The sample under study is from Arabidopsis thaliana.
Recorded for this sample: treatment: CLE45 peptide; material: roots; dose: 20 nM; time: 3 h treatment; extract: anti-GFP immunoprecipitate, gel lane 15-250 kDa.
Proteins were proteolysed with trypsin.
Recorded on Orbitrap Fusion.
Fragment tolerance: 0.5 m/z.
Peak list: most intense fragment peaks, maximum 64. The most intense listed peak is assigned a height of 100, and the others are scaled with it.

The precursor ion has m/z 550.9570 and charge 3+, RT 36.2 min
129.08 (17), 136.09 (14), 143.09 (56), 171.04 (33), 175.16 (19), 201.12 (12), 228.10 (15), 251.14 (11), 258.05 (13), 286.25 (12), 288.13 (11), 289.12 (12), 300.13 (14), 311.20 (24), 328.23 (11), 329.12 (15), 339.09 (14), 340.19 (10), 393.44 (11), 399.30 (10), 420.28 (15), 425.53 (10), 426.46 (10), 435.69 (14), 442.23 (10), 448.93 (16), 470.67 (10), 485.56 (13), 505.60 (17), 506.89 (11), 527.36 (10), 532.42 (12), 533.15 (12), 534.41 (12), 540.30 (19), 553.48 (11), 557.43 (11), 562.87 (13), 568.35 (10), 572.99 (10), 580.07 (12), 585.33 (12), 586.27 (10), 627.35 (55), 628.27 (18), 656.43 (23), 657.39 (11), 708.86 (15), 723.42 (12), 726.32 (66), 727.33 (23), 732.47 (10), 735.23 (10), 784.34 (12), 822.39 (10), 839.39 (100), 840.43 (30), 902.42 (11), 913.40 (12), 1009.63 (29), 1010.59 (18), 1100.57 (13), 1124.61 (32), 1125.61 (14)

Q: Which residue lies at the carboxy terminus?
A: That is arginine (R).

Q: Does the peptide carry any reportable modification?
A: No modification to report.

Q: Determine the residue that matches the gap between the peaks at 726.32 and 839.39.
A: A gap of 113.07 fits leucine or isoleucine (L/I), residue mass 113.08.

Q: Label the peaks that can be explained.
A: y1 at 175.16 | y3 at 289.12 | y5 at 540.30 | y6 at 627.35 | y7 at 726.32 | y8 at 839.39 | y8++ at 420.28 | y10 at 1009.63 | y10++ at 505.60 | y11 at 1124.61 | y11++ at 562.87 | b2 at 171.04 | b3 at 300.13 | a2 at 143.09 | b6 or y16+++ at 527.36 | y6 iso1 at 628.27 | y7 iso1 at 727.33 | y8 iso1 at 840.43 | y10 iso1 at 1010.59 | y11 iso1 at 1125.61

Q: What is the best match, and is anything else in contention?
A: AVEAGVDGIIVSNHGGR 99%

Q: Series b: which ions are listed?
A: b2 and b3.

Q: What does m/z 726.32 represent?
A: The identity of the m/z 726.32 peak is y7: the last 7 residues (VSNHGGR), charge 1+.

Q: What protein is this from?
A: Peroxisomal (S)-2-hydroxyacid oxidase GLO3 (GLO3, Q24JJ8), residues 239 to 255; number of other genes with the same peptide: 2.

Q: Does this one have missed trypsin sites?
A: The peptide contains none.